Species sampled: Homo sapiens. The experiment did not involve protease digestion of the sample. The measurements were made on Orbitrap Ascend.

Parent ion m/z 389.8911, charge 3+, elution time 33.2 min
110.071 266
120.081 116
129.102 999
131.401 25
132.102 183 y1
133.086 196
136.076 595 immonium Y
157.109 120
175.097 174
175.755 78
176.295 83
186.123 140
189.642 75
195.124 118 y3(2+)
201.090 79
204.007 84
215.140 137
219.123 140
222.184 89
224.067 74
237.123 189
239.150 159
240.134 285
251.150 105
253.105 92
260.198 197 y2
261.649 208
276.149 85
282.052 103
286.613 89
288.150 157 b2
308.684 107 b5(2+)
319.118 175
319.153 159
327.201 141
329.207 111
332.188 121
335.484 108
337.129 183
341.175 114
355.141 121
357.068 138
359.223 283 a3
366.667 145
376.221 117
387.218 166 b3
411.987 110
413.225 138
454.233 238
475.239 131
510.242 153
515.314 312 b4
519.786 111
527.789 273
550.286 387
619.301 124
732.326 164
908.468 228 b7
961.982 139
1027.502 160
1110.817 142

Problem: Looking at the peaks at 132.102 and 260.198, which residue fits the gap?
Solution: Observed difference: 128.096. Matching residue: lysine (K). Residue mass: 128.095.

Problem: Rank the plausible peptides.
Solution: RMVKTYEKL, 0.99